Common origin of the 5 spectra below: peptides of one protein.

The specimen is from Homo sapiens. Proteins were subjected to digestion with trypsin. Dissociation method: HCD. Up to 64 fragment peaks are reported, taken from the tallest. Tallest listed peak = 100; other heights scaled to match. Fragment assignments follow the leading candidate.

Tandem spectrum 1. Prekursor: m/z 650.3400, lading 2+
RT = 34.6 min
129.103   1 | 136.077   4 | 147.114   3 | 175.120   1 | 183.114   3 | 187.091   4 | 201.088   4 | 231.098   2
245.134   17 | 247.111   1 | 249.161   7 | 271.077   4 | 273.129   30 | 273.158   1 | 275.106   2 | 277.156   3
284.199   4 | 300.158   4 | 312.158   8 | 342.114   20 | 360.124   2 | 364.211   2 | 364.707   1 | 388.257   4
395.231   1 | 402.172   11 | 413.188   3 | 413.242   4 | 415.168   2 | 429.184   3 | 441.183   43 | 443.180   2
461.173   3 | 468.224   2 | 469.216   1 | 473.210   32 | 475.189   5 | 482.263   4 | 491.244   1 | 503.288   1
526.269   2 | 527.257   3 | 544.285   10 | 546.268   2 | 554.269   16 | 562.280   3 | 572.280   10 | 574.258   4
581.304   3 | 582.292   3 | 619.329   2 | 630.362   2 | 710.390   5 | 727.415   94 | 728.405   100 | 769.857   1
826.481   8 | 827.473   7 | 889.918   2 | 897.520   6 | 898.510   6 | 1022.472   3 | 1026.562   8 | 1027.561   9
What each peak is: 129.103 y1-H2O | 147.114 y1 | 300.158 int(EAV) | 364.211 y8^2 | 388.257 y4 | 468.224 int(PGANGA) | 630.362 y7 | 710.390 y8-NH3 | 727.415 y8 | 826.481 y9 | 897.520 y10 | 1022.472 b11-H2O | 1026.562 y11 | 1027.561 y11 13C
Putative peptide: LC(cam)EAVPGANGAIK
Confidence: 90%
Alternatives: none in contention

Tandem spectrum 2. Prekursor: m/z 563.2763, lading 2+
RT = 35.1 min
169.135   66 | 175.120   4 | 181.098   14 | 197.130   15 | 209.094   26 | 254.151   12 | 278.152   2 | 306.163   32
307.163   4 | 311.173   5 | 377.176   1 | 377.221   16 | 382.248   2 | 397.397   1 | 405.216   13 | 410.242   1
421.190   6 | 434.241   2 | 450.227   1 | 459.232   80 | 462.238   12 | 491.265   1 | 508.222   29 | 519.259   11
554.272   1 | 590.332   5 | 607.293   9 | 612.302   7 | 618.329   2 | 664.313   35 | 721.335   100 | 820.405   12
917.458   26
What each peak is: 169.135 int(PV-CO) | 175.120 y1 | 181.098 a2 | 197.130 int(PV) | 209.094 b2 | 254.151 int(PVG) | 278.152 a3 | 306.163 y2 | 311.173 int(PVGG) | 377.221 a4 | 405.216 b4 | 410.242 int(PVGGV) | 421.190 y3 | 434.241 a5 | 450.227 y9-H2O^2 | 459.232 y9^2 | 462.238 b5 | 491.265 a6 | 508.222 y4 | 519.259 b6 | 554.272 precursor-H2O^2 | 590.332 a7 | 607.293 y5 | 618.329 b7 | 664.313 y6 | 721.335 y7 | 820.405 y8 | 917.458 y9
Putative peptide: (pyro)-QPPVGGVSDMR
Confidence: 99%
Alternatives: none in contention

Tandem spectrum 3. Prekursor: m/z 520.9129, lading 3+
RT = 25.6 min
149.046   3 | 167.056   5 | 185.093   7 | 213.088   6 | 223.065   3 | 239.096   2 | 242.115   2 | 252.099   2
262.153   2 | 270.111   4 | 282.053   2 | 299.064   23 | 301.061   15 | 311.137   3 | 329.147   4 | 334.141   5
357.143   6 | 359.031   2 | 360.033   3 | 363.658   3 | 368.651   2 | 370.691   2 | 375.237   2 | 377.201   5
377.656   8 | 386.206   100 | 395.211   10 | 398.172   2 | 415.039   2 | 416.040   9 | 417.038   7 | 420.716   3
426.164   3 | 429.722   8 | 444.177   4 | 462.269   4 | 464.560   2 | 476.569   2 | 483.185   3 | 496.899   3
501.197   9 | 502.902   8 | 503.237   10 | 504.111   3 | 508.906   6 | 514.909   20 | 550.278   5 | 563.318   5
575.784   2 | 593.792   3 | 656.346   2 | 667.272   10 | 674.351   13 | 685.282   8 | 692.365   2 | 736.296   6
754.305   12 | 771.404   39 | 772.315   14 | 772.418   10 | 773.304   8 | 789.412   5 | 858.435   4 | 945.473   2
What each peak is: 185.093 a2 | 213.088 b2 | 242.115 a3 | 252.099 b3-H2O | 262.153 y2 | 270.111 b3 | 329.147 a4 | 357.143 b4 | 375.237 y3 | 386.206 y7-H2O^2 | 395.211 y7^2 | 426.164 b5-H2O | 429.722 y8-H2O^2 | 444.177 b5 | 462.269 y4 | 483.185 b6-H2O | 501.197 b6 | 514.909 precursor-H2O^3 | 550.278 y11-H2O^2 | 563.318 y5 | 593.792 y12-H2O^2 | 667.272 b8-H2O | 674.351 y6-H2O | 685.282 b8 | 692.365 y6 | 754.305 b9-H2O | 771.404 y7-H2O | 772.315 b9 | 789.412 y7 | 858.435 y8-H2O | 945.473 y9-H2O
Putative peptide: DPGSSGPSSPETSLSR
Confidence: 99%
Alternatives: none in contention

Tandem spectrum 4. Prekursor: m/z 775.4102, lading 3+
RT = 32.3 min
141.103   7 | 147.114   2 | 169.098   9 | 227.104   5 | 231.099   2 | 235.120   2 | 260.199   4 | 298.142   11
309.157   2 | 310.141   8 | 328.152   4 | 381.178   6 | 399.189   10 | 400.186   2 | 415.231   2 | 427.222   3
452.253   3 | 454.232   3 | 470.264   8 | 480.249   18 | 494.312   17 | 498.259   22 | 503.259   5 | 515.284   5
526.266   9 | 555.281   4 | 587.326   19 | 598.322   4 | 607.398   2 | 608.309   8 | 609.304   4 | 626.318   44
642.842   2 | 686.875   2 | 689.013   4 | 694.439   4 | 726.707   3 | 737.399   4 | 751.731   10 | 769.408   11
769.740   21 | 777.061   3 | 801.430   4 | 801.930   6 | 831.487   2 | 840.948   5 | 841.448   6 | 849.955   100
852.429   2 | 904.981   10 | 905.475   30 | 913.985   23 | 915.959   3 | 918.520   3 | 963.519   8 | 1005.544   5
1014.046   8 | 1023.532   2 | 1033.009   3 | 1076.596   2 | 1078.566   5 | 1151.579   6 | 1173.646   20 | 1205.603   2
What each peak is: 141.103 a2 | 147.114 y1 | 169.098 b2 | 227.104 int(PE) | 231.099 int(ET) | 235.120 int(PH) | 260.199 y2 | 298.142 b3 | 310.141 int(PET-H2O) | 328.152 int(PET) | 381.178 b4-H2O | 399.189 b4 | 427.222 int(PETV) | 470.264 a5 | 480.249 b5-H2O | 494.312 y4 | 498.259 b5 | 526.266 int(PGATAQ) | 555.281 int(PETVQ) | 587.326 y11^2 | 598.322 a6 | 607.398 y5 | 608.309 b6-H2O | 626.318 b6 | 642.842 y12-NH3^2 | 686.875 y13^2 | 737.399 y14^2 | 751.731 y22^3 | 769.408 precursor-H2O^3 | 769.740 precursor-NH3^3 | 801.430 y16^2 | 801.930 y16^2 13C | 831.487 y7 | 840.948 y17-H2O^2 | 841.448 y17-NH3^2 | 849.955 y17^2 | 904.981 y18-H2O^2 | 905.475 y18-NH3^2 | 913.985 y18^2 | 915.959 b19^2 | 918.520 y8 | 963.519 y19^2 | 1014.046 y20^2 | 1033.009 b21^2 | 1076.596 y10 | 1078.566 y21^2 | 1151.579 b12 | 1173.646 y11
Putative peptide: APETVQPGATAQPASSHSLPHIK
Confidence: 99%
Alternatives: none in contention

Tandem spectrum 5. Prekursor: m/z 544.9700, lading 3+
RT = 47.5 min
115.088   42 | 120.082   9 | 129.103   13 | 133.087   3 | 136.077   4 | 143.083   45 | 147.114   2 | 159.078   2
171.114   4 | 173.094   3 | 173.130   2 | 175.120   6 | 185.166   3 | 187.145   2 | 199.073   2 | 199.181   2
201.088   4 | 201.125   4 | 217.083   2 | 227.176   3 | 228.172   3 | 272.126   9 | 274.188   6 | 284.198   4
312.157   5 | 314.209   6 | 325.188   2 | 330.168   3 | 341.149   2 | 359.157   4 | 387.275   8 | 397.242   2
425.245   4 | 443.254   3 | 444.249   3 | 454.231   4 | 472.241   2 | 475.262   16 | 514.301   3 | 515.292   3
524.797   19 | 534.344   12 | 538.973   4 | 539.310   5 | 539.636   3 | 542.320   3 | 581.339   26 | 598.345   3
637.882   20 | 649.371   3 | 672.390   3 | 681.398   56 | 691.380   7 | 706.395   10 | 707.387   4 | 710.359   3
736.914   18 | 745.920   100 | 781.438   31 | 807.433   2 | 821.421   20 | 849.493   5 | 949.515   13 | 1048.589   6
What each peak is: 115.088 a2 | 120.082 Imm-F | 143.083 b2 | 173.094 int(AE-CO) | 173.130 int(SL-CO) | 175.120 y1 | 199.073 int(ES-H2O) | 199.181 int(LL-CO) | 201.088 int(AE) | 201.125 int(SL) | 217.083 int(ES) | 227.176 int(LL) | 228.172 int(VK) | 272.126 b3 | 274.188 y2 | 312.157 int(ESL-H2O) | 314.209 int(SLL) | 325.188 y5^2 | 330.168 int(ESL) | 341.149 b4-H2O | 359.157 b4 | 387.275 y3 | 443.254 int(ESLL) | 444.249 a5 | 454.231 b5-H2O | 472.241 b5 | 475.262 y8^2 | 524.797 y9^2 | 534.344 y4 | 538.973 precursor-H2O^3 | 539.310 precursor-H2O^3 13C | 581.339 y10^2 | 637.882 y11^2 | 649.371 y5 | 672.390 y12-H2O^2 | 681.398 y12^2 | 706.395 y6 | 736.914 y13-H2O^2 | 745.920 y13^2 | 781.438 y14^2 | 821.421 y7 | 949.515 y8 | 1048.589 y9
Putative peptide: AAESLLVKDGDFLVR
Confidence: 90%
Alternatives: none in contention

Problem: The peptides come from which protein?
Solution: SHC-transforming protein 4 (SHC4, Q6S5L8).

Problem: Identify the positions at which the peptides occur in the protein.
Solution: DPGSSGPSSPETSLSR (124-139), LCEAVPGANGAIK (225-237), QPPVGGVSDMR (382-392), APETVQPGATAQPASSHSLPHIK (496-518), AAESLLVKDGDFLVR (535-549).

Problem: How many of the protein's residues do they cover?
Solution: 12% coverage, from 78 of 630 residues.